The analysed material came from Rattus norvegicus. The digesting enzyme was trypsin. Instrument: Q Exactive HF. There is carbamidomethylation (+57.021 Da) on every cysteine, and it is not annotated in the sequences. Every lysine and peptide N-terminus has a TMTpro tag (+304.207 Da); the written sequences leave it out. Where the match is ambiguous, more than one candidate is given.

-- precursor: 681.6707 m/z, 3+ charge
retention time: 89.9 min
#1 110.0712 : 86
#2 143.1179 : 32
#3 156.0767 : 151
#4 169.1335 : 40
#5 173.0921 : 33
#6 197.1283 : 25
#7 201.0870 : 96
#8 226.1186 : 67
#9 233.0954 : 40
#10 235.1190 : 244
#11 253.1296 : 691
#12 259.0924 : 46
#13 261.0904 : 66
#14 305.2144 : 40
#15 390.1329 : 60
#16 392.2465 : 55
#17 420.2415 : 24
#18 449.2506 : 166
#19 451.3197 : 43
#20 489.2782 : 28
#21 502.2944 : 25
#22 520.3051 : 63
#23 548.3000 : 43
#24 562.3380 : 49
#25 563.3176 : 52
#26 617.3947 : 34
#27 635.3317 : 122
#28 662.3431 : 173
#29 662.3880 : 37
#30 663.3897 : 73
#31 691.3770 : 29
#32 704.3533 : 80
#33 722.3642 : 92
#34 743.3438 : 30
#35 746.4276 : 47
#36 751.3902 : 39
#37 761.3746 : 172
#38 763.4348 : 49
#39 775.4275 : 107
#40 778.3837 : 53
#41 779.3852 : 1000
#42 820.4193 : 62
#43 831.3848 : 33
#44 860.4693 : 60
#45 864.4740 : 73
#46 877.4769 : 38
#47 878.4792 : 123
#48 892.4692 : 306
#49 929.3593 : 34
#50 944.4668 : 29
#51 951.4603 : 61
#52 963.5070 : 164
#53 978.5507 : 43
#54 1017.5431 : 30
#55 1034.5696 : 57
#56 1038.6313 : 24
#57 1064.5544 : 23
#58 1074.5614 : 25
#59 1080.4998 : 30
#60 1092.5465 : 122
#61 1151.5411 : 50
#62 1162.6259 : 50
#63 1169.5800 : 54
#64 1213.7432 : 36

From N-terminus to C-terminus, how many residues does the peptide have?
Length: 16 residues.

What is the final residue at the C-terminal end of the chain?
Histidine, H.

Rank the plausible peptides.
SQDSGIAEMEELPVPH
Assignment confidence: confident, 99%
Other possibilities: none close

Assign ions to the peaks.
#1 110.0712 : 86 [H immonium]
#2 143.1179 : 32 [?]
#3 156.0767 : 151 [y1]
#4 169.1335 : 40 [int. PV-CO]
#5 173.0921 : 33 [int. AE-CO]
#6 197.1283 : 25 [int. PV]
#7 201.0870 : 96 [int. AE]
#8 226.1186 : 67 [?]
#9 233.0954 : 40 [int. EM-CO]
#10 235.1190 : 244 [y2-H2O]
#11 253.1296 : 691 [y2]
#12 259.0924 : 46 [int. EE]
#13 261.0904 : 66 [int. EM]
#14 305.2144 : 40 [tag ion]
#15 390.1329 : 60 [int. EME]
#16 392.2465 : 55 [b1]
#17 420.2415 : 24 [?]
#18 449.2506 : 166 [y4]
#19 451.3197 : 43 [?]
#20 489.2782 : 28 [?]
#21 502.2944 : 25 [b2-H2O]
#22 520.3051 : 63 [b2]
#23 548.3000 : 43 [?]
#24 562.3380 : 49 [y5]
#25 563.3176 : 52 [?]
#26 617.3947 : 34 [?]
#27 635.3317 : 122 [b3]
#28 662.3431 : 173 [?]
#29 662.3880 : 37 [?]
#30 663.3897 : 73 [?]
#31 691.3770 : 29 [y6]
#32 704.3533 : 80 [b4-H2O]
#33 722.3642 : 92 [b4]
#34 743.3438 : 30 [?]
#35 746.4276 : 47 [?]
#36 751.3902 : 39 [a5]
#37 761.3746 : 172 [b5-H2O]
#38 763.4348 : 49 [?]
#39 775.4275 : 107 [?]
#40 778.3837 : 53 [?]
#41 779.3852 : 1000 [b5]
#42 820.4193 : 62 [y7]
#43 831.3848 : 33 [?]
#44 860.4693 : 60 [?]
#45 864.4740 : 73 [a6]
#46 877.4769 : 38 [?]
#47 878.4792 : 123 [?]
#48 892.4692 : 306 [b6]
#49 929.3593 : 34 [?]
#50 944.4668 : 29 [?]
#51 951.4603 : 61 [y8]
#52 963.5070 : 164 [b7]
#53 978.5507 : 43 [?]
#54 1017.5431 : 30 [?]
#55 1034.5696 : 57 [?]
#56 1038.6313 : 24 [?]
#57 1064.5544 : 23 [a8]
#58 1074.5614 : 25 [?]
#59 1080.4998 : 30 [y9]
#60 1092.5465 : 122 [b8]
#61 1151.5411 : 50 [y10]
#62 1162.6259 : 50 [?]
#63 1169.5800 : 54 [?]
#64 1213.7432 : 36 [?]

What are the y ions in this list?
y1, y2, y4, y5, y6, y7, y8, y9 and y10.

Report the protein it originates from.
Phytanoyl-CoA hydroxylase-interacting protein-like (Phyhipl, Q6AYN4), residues 38 to 53 (shared; other genes: 1).

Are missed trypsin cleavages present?
Missed sites: 0.